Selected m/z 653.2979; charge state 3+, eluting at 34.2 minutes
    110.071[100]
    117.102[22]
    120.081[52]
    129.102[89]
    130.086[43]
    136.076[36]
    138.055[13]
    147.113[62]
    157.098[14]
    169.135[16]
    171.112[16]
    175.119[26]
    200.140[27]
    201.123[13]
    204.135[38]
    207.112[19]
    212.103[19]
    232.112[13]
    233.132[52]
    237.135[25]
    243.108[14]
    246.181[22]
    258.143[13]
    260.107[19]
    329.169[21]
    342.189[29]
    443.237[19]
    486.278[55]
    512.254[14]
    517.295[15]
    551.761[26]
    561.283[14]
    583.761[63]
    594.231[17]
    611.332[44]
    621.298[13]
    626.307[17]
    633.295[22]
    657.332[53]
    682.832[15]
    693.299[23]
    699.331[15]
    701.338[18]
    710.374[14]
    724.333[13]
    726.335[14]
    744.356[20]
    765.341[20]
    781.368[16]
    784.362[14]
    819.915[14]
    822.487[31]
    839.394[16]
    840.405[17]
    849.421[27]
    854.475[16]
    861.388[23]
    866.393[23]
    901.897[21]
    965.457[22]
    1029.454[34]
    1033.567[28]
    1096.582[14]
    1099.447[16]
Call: RGQTC[Trioxidation]VVHYTGM[Oxidation]LEDGK
Confidence in the match: 90%
Next best: none
PTMs: trioxidation on C5 and oxidation on M12; Precursor mass error: +2.5 ppm; Intensity explained: 42%; Cleavages seen: 11 of 16
Peak identities: 110.071: immonium H | 129.102: y1-H2O | 130.086: y1-NH3 | 136.076: immonium Y | 147.113: y1 | 204.135: y2 | 342.189: b3 | 443.237: b4 | 551.761: y10-CH4SO^2+ | 561.283: y5 | 583.761: y10^2+ | 594.231: b5 | 633.295: y11^2+ | 682.832: y12^2+ | 693.299: b6 | 765.341: y7 | 866.393: y8 | 965.457: y9-CH4SO | 1029.454: y9

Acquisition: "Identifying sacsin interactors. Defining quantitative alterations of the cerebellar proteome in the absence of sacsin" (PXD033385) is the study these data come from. The study covers Homo sapiens and Mus musculus. Recorded for this sample: strain: C57BL/6; material: cerebellum; genotype: wild type; extract: whole tissue lysate (8 M urea); method: Orbitrap Exploris 480. Proteins were subjected to digestion with trypsin. Ion dissociation was performed by HCD.